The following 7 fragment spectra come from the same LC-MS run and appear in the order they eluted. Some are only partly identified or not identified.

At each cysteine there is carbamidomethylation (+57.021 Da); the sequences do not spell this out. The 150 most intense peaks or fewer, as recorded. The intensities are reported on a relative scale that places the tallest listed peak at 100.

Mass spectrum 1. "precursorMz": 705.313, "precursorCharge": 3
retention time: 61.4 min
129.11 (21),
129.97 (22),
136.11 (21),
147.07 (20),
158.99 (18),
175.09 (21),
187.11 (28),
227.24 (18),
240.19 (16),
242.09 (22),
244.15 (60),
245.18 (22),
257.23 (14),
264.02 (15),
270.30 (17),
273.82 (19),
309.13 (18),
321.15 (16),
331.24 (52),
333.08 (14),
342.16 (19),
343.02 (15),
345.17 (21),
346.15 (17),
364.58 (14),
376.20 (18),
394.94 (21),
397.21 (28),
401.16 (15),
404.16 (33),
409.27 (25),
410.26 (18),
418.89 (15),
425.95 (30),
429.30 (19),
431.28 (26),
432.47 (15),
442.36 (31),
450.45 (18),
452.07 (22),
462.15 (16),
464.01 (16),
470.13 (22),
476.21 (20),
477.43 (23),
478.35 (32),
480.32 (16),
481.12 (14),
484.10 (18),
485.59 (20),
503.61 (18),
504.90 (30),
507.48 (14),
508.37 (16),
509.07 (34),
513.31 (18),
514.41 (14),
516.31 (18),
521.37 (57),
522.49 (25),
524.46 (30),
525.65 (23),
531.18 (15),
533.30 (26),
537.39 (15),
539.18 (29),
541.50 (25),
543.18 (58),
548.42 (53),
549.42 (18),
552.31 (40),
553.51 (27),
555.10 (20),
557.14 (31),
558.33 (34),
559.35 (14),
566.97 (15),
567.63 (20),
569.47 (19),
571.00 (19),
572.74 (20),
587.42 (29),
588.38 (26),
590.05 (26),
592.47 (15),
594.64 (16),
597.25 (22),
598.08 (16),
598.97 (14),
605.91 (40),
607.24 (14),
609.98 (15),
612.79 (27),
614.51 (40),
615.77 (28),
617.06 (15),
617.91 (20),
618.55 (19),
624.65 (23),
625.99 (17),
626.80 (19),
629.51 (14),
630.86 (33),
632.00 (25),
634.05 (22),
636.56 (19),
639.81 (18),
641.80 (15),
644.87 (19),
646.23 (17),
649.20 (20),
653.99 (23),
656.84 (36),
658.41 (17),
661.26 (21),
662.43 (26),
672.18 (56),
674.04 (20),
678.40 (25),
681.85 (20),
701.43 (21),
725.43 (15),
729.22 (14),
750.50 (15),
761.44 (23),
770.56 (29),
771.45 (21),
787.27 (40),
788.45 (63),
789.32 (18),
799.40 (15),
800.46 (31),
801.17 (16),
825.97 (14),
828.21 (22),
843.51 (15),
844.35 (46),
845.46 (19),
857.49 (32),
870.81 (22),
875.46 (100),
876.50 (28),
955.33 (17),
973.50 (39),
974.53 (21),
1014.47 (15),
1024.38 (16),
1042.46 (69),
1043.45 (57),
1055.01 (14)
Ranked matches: {"RANSNEDGES[Phospho]VSSIQESPK": 0.98}
Fragment ions:
- 147.07: y1
- 244.15: y2
- 331.24: y3
- 701.43: y6
- 788.45: y7
- 875.46: y8
- 342.16: b3
- 429.30: b4
- 543.18: b5
- 787.27: b7
- 844.35: b8
- 973.50: b9
- 1042.46: b10-H3PO4
- 129.11: a1 or y1-H2O
- 843.51: y15^2 or b16-H3PO4^2
- 789.32: y7 iso1
- 845.46: b8 iso1
- 876.50: y8 iso1
- 1043.45: b10-H3PO4 iso1

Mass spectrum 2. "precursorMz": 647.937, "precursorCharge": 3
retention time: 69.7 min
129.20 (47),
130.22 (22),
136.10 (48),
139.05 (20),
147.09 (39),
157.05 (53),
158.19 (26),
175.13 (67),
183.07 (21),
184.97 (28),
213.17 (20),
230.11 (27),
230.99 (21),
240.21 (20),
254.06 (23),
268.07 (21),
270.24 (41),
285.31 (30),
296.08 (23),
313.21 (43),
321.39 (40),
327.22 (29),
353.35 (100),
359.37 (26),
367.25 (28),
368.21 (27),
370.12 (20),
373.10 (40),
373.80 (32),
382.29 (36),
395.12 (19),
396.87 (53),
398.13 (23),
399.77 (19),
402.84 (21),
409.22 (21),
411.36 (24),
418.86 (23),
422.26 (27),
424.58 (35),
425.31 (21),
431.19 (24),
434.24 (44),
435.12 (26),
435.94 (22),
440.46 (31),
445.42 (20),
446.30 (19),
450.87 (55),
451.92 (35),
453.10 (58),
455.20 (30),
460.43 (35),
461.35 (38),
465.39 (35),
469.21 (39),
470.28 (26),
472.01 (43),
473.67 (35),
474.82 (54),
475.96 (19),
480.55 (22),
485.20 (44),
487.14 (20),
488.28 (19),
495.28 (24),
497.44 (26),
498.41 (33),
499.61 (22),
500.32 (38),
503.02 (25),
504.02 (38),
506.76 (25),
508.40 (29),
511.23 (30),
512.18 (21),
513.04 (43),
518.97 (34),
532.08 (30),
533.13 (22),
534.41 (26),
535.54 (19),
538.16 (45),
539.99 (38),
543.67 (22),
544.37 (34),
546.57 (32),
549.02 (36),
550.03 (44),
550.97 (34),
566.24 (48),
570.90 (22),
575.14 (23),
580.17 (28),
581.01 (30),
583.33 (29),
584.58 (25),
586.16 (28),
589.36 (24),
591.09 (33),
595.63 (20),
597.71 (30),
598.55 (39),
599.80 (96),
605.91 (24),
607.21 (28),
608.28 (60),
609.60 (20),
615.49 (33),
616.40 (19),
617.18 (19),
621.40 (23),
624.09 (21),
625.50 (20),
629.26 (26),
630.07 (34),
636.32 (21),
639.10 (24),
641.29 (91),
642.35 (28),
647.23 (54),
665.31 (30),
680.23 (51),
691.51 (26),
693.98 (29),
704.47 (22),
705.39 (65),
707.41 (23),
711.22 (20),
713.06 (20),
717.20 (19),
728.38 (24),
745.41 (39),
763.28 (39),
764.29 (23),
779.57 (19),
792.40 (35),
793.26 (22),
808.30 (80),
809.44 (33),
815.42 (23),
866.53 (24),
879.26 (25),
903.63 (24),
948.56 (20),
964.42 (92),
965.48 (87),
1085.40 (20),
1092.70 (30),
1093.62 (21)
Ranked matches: {"RLS[Phospho]TSSS[Phospho]PSSSPM[Oxidation]SAQR": 0.30, "RLST[Phospho]SSS[Phospho]PSSSPM[Oxidation]SAQR": 0.10, "RLS[Phospho]TSS[Phospho]SPSSSPM[Oxidation]SAQR": 0.10, "RLSTS[Phospho]SS[Phospho]PSSSPM[Oxidation]SAQR": 0.10}
Positional isomers that this scan does not fully resolve.
Fragment ions (best match):
- 175.13: y1
- 461.35: y4
- 608.28: y5
- 705.39: y6
- 792.40: y7
- 270.24: b2
- 538.16: b4
- 313.21: b5^2
- 129.20: a1
- 409.22: a3
- 440.46: y8^2 or b7^2
- 532.08: b9^2 or y10^2
- 879.26: b7 or y8
- 615.49: parent-H3PO4^3
- 793.26: y7 iso1

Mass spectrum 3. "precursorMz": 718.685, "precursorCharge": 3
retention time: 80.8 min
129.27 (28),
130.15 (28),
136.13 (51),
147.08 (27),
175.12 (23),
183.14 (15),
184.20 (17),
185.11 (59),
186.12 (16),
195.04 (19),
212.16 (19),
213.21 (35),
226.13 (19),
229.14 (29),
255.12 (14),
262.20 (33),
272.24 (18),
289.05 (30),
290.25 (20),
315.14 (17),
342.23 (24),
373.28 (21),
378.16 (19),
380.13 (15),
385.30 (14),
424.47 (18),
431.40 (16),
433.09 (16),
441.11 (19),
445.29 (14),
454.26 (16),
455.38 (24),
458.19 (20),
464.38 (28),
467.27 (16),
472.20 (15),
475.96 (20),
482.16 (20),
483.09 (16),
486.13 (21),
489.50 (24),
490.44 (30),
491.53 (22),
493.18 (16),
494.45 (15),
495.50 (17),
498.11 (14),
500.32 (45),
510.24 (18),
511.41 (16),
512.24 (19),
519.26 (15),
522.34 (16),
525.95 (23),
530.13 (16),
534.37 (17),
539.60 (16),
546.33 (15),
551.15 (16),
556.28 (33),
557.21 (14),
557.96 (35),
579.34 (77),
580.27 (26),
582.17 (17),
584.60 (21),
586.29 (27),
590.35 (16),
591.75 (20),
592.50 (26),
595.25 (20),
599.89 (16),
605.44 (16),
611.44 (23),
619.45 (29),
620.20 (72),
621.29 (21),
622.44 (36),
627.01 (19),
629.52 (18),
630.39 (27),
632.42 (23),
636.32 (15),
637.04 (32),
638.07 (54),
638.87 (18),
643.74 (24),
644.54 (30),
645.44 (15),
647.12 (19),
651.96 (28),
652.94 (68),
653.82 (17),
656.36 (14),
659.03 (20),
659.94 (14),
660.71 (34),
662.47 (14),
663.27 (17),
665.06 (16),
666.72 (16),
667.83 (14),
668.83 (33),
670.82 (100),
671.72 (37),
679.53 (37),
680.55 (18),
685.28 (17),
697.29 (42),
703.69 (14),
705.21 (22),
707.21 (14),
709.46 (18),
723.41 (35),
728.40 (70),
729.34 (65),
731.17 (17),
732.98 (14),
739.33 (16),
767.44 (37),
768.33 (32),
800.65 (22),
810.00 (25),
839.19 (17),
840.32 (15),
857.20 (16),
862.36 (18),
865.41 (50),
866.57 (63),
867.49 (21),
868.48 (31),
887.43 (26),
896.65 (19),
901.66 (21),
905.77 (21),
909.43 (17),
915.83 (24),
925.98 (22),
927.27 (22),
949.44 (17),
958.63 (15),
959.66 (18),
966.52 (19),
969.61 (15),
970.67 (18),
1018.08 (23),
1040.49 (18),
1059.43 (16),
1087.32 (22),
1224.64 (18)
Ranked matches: {"S[Phospho]SSSRNSVSAAATTSTPPLPR": 0.30, "SS[Phospho]SSRNSVSAAATTSTPPLPR": 0.25, "SSSSRNS[Phospho]VSAAATTSTPPLPR": 0.15, "SSSS[Phospho]RNSVSAAATTSTPPLPR": 0.15}
Positional isomers that this scan does not fully resolve.
Fragment ions (best match):
- 175.12: y1
- 272.24: y2
- 385.30: y3
- 482.16: y4
- 579.34: y5
- 767.44: y7
- 868.48: y8
- 969.61: y9
- 1040.49: y10
- 556.28: y11^2
- 728.40: y15^2
- 522.34: b10^2
- 557.96: b11^2
- 643.74: b13^2
- 255.12: b2 or y2-NH3
- 580.27: y5 iso1

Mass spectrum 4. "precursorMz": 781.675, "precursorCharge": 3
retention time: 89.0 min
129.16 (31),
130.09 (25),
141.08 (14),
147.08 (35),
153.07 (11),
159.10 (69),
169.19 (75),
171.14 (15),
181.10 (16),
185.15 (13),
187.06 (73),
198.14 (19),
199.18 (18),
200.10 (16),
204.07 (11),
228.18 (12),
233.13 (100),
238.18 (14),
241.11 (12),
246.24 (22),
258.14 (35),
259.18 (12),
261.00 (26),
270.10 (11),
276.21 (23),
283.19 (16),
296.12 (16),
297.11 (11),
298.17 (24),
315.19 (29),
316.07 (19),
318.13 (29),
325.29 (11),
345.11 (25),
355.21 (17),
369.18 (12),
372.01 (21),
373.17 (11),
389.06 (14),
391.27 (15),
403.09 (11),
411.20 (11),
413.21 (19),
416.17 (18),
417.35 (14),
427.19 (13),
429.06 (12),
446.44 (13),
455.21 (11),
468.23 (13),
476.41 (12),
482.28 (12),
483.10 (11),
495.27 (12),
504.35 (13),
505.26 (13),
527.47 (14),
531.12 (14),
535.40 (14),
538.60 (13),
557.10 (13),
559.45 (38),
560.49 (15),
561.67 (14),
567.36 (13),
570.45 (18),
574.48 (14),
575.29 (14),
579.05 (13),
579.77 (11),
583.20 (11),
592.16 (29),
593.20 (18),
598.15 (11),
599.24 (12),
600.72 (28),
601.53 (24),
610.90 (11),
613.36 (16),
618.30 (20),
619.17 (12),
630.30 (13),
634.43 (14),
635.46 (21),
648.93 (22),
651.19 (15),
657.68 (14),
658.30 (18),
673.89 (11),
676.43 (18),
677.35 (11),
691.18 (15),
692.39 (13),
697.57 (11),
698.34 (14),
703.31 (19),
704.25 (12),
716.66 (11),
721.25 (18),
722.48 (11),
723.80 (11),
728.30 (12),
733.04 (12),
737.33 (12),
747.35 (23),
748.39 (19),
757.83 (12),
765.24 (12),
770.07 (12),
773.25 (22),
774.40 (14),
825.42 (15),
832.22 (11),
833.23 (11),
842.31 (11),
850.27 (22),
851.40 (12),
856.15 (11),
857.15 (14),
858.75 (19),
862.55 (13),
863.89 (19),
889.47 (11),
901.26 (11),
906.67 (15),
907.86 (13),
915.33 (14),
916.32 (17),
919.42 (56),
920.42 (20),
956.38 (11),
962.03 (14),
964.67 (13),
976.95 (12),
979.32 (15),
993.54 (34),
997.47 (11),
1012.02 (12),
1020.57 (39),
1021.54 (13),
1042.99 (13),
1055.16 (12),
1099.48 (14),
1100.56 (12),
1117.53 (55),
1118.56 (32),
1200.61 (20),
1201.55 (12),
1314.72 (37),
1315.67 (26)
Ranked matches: {"DAQGEESTINT[Phospho]PTGDESGEVVK": 0.55, "DAQGEES[Phospho]TINTPTGDESGEVVK": 0.30, "DAQGEEST[Phospho]INTPTGDESGEVVK": 0.15}
Positional isomers that this scan does not fully resolve.
Fragment ions (best match):
- 147.08: y1
- 246.24: y2
- 618.30: y6
- 747.35: y7
- 919.42: y9
- 1020.57: y10
- 1117.53: y11
- 559.45: y11^2
- 187.06: b2
- 315.19: b3
- 630.30: b6
- 129.16: y1-H2O
- 228.18: y2-H2O
- 1200.61: y12-H3PO4
- 159.10: a2
- 920.42: y9 iso1
- 1021.54: y10 iso1
- 1118.56: y11 iso1
- 1201.55: y12-H3PO4 iso1

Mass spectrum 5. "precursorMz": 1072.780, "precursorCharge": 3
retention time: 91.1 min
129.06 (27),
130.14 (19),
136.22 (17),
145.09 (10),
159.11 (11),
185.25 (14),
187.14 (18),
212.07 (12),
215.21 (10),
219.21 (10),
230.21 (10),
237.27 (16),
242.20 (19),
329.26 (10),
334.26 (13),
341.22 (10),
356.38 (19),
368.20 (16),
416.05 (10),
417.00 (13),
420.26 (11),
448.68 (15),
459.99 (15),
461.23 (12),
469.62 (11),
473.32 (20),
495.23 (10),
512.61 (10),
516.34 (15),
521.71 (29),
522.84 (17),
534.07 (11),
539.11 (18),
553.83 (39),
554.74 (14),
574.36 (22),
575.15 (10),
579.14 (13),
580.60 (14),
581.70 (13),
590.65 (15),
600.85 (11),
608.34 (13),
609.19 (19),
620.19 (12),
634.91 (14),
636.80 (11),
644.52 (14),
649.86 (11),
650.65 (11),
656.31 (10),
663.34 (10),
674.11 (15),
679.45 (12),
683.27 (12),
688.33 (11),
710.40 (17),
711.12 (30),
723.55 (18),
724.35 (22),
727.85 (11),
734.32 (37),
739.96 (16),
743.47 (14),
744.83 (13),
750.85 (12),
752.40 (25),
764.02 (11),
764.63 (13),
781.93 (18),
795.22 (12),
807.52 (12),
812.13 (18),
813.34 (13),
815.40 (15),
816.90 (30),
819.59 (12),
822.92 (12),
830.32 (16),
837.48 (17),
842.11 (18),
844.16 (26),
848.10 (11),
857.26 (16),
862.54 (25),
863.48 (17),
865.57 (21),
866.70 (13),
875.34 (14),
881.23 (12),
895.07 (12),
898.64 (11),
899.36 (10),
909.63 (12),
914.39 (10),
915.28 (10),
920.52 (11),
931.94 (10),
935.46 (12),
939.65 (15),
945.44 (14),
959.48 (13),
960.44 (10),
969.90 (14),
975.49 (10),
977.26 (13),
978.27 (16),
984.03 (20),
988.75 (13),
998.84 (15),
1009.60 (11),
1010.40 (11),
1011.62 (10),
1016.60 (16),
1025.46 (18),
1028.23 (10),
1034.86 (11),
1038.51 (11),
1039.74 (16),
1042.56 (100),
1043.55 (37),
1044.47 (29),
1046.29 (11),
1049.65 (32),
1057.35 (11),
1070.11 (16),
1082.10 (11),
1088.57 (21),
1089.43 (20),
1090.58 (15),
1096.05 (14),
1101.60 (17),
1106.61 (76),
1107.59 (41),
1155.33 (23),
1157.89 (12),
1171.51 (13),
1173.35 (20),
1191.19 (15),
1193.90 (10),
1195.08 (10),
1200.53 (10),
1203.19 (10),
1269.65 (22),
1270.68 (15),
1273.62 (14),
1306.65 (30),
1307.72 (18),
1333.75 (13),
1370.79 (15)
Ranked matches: {"MSDEEHTFETADAGS[Phospho]SATYPM[Oxidation]QCSALRK": 0.40, "MSDEEHTFETADAGSS[Phospho]ATYPM[Oxidation]QCSALRK": 0.25, "MSDEEHTFET[Phospho]ADAGSSATYPM[Oxidation]QCSALRK": 0.15, "MSDEEHTFETADAGSSAT[Phospho]YPM[Oxidation]QCSALRK": 0.05}
Positional isomers that this scan does not fully resolve.
Fragment ions (best match):
- 574.36: y5
- 734.32: y6
- 862.54: y7
- 1009.60: y8
- 1106.61: y9
- 1269.65: y10
- 1370.79: y11
- 219.21: b2
- 830.32: b7
- 553.83: b9^2 or y9^2
- 136.22: Imm-Y
- 863.48: y7 iso1
- 1107.59: y9 iso1
- 1270.68: y10 iso1

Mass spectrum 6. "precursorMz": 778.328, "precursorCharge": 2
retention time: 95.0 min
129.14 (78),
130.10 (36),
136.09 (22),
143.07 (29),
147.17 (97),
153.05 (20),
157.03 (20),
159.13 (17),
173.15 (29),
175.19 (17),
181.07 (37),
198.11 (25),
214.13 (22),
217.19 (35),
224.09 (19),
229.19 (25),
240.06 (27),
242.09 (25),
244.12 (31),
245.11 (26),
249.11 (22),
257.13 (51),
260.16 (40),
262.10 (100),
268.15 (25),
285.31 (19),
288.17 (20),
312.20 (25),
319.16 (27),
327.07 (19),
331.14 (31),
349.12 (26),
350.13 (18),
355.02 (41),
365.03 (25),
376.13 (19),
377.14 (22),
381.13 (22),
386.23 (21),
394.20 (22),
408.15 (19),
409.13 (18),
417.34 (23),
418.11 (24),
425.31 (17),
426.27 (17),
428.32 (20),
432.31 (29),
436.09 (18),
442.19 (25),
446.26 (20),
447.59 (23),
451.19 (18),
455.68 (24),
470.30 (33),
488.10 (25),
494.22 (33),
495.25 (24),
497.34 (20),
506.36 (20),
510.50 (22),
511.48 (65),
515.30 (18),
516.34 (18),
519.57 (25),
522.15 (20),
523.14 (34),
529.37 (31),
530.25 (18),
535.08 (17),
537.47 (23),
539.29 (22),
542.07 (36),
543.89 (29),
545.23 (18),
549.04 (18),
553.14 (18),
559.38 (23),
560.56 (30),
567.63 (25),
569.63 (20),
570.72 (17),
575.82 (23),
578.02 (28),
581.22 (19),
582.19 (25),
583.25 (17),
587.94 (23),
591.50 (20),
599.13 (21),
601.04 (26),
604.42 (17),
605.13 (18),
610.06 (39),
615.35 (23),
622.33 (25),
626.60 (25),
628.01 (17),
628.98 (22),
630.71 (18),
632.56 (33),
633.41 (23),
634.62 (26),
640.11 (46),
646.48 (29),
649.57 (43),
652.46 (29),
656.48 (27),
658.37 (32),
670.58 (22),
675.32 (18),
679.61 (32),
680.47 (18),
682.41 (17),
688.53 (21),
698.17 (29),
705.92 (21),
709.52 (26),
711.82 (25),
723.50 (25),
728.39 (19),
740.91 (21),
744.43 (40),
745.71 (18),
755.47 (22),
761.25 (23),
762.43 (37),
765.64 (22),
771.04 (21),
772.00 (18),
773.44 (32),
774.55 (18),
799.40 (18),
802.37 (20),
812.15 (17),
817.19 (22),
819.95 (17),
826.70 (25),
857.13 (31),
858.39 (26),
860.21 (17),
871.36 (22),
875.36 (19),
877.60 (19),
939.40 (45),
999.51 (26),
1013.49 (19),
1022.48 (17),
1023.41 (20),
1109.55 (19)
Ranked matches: {"M[Oxidation]NSSFLSSSS[Phospho]IGDK": 0.40, "M[Oxidation]NSSFLSSS[Phospho]SIGDK": 0.30, "M[Oxidation]NSSFLSS[Phospho]SSIGDK": 0.20, "M[Oxidation]NSSFLS[Phospho]SSSIGDK": 0.05}
Positional isomers that this scan does not fully resolve.
Fragment ions (best match):
- 147.17: y1
- 319.16: y3
- 432.31: y4
- 599.13: y5
- 773.44: y7
- 349.12: b3
- 436.09: b4
- 129.14: y1-H2O
- 675.32: y7-H3PO4
- 762.43: y8-H3PO4
- 1022.48: y10-H3PO4
- 1109.55: y11-H3PO4
- 244.12: b2-H2O
- 331.14: b3-H2O
- 418.11: b4-H2O
- 939.40: b9-H2O
- 408.15: a4
- 262.10: y2 or b2
- 774.55: y7 iso1

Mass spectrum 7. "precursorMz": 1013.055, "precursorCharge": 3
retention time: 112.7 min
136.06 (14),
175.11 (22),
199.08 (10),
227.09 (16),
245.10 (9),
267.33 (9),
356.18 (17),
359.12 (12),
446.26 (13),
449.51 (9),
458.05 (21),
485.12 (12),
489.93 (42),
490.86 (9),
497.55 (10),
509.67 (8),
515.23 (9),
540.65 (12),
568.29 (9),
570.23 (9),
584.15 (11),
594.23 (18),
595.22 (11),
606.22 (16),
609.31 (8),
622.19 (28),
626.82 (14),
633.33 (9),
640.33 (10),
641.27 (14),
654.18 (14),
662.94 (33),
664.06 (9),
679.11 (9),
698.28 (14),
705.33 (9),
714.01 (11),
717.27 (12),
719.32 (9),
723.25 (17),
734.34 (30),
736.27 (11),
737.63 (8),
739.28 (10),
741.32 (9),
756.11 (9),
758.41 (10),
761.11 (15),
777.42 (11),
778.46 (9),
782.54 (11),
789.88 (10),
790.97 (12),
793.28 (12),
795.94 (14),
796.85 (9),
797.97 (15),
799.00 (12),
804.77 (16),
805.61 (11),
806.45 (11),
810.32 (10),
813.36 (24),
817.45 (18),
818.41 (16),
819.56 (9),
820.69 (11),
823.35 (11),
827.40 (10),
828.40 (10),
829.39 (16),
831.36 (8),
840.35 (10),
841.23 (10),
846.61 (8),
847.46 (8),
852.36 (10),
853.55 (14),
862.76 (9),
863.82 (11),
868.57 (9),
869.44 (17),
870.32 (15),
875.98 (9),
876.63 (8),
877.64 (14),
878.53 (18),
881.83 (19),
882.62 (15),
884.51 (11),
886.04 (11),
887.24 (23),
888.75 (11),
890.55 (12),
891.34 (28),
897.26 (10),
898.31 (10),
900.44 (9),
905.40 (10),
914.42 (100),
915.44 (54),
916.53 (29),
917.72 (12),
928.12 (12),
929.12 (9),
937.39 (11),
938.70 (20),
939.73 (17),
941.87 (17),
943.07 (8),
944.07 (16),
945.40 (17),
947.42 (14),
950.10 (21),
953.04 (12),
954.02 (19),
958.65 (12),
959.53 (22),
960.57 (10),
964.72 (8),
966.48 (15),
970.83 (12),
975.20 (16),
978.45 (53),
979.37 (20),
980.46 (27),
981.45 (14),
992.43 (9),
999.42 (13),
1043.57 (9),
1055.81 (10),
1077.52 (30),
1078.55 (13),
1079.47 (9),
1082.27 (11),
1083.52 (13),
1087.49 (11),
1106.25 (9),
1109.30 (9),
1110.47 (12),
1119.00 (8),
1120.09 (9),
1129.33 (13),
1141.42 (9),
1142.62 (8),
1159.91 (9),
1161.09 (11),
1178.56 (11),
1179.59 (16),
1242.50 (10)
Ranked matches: {"S[Phospho]DEEHT[Phospho]FETADAGSSATYPM[Oxidation]QCSALR": 0.60, "S[Phospho]DEEHTFET[Phospho]ADAGSSATYPM[Oxidation]QCSALR": 0.10}
Positional isomers that this scan does not fully resolve.
Fragment ions (best match):
- 175.11: y1
- 359.12: y3
- 446.26: y4
- 606.22: y5
- 734.34: y6
- 978.45: y8
- 489.93: y8^2
- 1141.42: y9
- 1242.50: y10
- 862.76: b15^2
- 898.31: b16^2
- 662.94: b11-H3PO4^2
- 136.06: Imm-Y
- 979.37: y8 iso1
- 1142.62: y9 iso1

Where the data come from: organism=Saccharomyces cerevisiae. Peptides were generated by digestion with trypsin. MS instrument: Orbitrap Fusion Lumos. Expect fragment mass errors of up to 0.5 m/z.